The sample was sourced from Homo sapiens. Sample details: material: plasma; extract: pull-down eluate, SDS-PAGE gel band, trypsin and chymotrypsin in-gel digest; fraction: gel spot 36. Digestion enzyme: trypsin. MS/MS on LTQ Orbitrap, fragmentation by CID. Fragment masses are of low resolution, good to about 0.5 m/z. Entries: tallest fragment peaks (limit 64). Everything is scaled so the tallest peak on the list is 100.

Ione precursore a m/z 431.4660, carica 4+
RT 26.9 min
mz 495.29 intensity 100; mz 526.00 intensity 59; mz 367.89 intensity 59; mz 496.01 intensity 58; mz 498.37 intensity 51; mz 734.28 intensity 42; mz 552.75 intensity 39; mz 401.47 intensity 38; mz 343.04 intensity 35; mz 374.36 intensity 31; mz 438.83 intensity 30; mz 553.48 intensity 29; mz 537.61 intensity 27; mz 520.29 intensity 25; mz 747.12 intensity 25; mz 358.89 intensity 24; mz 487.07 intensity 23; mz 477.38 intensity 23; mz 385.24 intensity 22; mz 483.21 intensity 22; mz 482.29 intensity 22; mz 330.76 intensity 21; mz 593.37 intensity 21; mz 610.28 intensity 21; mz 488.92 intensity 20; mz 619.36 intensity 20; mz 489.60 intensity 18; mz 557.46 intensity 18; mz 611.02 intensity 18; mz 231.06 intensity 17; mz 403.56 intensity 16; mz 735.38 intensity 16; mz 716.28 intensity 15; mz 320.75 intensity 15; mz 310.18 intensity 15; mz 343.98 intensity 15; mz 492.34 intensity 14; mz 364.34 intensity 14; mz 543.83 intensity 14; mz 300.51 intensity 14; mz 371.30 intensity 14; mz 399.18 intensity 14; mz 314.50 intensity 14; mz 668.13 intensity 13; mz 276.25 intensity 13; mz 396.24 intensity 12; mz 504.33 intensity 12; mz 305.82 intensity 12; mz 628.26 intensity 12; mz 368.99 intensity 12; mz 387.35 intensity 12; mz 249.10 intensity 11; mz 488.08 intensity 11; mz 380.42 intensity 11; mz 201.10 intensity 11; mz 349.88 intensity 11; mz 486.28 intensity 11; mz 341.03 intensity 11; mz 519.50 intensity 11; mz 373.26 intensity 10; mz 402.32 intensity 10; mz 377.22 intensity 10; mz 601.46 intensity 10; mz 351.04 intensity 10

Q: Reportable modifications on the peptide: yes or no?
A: Modifications to report: none.

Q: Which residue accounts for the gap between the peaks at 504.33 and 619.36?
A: For a gap of 115.03, the match is aspartate (D), with residue mass 115.03.

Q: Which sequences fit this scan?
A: FKLDDDLEHQGGHVL
Match probability: 0.99

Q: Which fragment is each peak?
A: 231.06 y2, 276.25 b2, 367.89 b6++ or y3, 374.36 y7++, 438.83 y8++, 482.29 y5, 488.92 b8++, 495.29 y9++, 498.37 b13+++, 504.33 b4, 526.00 y14+++, 552.75 y10++, 557.46 b9++, 610.28 y6 or y11++, 619.36 b5, 734.28 b6, 735.38 b6 isotope

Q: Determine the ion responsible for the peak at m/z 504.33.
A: m/z 504.33 is b4: the first 4 residues (FKLD), charge 1+.